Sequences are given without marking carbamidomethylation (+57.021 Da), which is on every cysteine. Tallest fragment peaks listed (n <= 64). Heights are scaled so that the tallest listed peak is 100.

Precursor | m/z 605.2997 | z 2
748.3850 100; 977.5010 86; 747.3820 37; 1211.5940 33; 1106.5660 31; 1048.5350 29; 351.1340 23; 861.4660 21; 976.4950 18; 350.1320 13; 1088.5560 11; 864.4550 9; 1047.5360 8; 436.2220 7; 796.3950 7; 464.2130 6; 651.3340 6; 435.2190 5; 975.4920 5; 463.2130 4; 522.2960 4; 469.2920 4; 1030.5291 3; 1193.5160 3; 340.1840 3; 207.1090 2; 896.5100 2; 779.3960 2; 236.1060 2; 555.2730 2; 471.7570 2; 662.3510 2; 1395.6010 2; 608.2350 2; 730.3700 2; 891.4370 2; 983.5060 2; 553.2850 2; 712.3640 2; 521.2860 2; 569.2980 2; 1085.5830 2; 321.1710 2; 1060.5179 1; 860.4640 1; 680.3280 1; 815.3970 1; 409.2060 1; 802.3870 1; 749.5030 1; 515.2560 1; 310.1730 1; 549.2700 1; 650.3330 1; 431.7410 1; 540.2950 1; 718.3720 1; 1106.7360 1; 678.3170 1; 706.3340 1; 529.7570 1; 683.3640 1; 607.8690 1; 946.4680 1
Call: YADLPELSSSK
Match confidence: 90%
PTMs: none; Precursor error: -6.3 ppm; Explained intensity: 14%; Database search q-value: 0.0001; Protein's organism: Periconia digitata; Observed mass: 1208.585 Da; Stretches of unproven order: Y1-A2, S9-K11
What each peak is: 207.11: a2, 321.17: y3, 350.13: b3, 435.22: a4, 463.21: b4, 515.26: y10-NH3²⁺, 521.29: y5, 650.33: y6, 747.38: y7, 802.39: b7, 860.46: y8, 975.49: y9

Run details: The sample was prepared from Periconia digitata. The sample: strain: Y3 (CNCM I-4278); material: mycelium. Proteolysis was carried out with trypsin. Acquisition was done on timsTOF Pro.